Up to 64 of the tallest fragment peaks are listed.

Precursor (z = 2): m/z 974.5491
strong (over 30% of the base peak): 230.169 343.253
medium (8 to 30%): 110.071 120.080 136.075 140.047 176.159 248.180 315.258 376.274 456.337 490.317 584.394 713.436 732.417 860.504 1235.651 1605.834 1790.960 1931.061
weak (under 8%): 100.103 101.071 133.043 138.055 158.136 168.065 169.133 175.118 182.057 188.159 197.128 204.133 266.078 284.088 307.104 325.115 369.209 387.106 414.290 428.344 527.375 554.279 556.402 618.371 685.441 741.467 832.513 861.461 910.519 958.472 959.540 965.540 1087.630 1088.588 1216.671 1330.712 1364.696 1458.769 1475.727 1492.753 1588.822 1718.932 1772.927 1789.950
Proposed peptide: [TMT6plex]-ILQEFINENQNK[TMT6plex]
Confidence in the match: 99%
Runners-up: none close
Chemical formula: C81[13C]8H144N20[15N]2O26
Calculated mass: 1947.0831 Da
Precursor mass error: +0.3 ppm
Matched intensity: 65%
Bonds covered: 10 of 11
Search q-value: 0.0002
Assigned peaks:
whole tag	230.169
b1	343.253
y1	376.274
a1	315.258
b5	860.504
b2	456.337
b4	713.436
y11	1605.834
b3	584.394
immonium F	120.080
y2	490.317
y8	1235.651
y4	732.417
y7	1088.588
y3	618.371
precursor-18^2	965.540
y9	1364.696
a4	685.441
b7	1087.630
b8	1216.671
y10	1492.753
y5	861.461
a5	832.513
b9	1330.712
y10-17	1475.727
y6-17	958.472
y11-17	1588.822
a3	556.402
immonium Q	101.071
b10	1458.769
a2	428.344

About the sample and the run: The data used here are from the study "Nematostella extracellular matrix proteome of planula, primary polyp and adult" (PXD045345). Derived from Nematostella vectensis. Sample details: material: decellularized mesoglea (extracellular matrix). The digestion used trypsin. Which instrument? Q Exactive.